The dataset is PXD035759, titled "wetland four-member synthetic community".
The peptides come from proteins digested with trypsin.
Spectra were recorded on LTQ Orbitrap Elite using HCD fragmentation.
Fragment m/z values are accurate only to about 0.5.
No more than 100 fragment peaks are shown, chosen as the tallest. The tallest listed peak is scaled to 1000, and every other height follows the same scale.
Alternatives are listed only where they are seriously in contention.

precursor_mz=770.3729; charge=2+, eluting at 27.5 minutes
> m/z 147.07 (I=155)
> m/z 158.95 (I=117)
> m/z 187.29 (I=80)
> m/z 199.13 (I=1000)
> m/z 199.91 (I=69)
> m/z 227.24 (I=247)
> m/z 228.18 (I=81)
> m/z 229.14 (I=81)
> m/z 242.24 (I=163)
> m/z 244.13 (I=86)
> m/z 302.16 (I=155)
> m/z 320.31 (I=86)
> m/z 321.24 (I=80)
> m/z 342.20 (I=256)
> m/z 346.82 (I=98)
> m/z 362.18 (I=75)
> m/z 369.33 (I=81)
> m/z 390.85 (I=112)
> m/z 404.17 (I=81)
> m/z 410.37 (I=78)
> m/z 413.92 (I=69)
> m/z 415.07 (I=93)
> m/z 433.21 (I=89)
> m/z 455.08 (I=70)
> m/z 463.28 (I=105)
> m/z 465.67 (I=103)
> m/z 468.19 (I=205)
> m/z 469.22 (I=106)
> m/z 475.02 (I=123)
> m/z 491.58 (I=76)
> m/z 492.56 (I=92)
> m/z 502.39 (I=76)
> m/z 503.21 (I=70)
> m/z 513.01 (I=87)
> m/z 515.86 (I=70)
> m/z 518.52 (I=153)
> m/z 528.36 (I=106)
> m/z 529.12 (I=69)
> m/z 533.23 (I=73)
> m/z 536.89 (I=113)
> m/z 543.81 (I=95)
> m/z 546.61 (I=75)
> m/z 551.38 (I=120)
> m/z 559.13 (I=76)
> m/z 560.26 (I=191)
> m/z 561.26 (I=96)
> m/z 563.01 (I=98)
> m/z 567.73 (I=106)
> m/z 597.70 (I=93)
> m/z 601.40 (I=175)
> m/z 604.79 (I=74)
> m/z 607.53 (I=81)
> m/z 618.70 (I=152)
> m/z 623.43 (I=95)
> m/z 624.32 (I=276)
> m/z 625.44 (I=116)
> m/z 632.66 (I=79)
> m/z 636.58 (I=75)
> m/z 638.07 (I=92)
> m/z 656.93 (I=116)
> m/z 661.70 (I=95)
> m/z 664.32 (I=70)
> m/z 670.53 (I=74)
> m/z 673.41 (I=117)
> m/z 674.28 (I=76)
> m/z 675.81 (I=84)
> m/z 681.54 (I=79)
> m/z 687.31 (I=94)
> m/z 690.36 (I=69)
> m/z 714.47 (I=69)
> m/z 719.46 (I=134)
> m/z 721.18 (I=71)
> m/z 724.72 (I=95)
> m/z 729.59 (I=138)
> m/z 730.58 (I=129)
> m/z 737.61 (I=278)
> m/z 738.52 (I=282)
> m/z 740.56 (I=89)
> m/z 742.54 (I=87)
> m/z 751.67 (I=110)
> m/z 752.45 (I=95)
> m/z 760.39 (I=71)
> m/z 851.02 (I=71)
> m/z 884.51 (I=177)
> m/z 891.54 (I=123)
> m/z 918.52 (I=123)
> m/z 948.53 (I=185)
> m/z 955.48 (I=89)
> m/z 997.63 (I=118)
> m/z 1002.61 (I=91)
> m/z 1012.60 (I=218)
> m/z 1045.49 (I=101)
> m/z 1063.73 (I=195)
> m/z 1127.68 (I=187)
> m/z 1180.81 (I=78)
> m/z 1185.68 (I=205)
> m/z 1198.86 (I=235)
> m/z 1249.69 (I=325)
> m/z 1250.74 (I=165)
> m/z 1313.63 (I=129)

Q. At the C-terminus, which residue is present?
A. Lysine [K].

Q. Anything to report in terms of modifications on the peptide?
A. Modified: yes (oxidation on M8 and oxidation on M12).

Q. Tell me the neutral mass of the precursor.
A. A neutral mass of 1538.731 Da follows from (m/z − 1.00728) × 2.

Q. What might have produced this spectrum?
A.
1) LIDADGAM[+15.9949]LGVM[+15.9949]SSK (prob. 0.99)

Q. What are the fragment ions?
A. y1 (147.07) | a2 (199.13) | b2 (227.24) | b3 (342.20) | y7^2+ (369.33) | y4 (468.19) | b5 (528.36) | y6 (624.32) | y6 isotope (625.44) | y7-H2O (719.46) | y7 (737.61) | y8 (884.51) | y9 (955.48) | y10 (1012.60) | y11 (1127.68) | y13 (1313.63)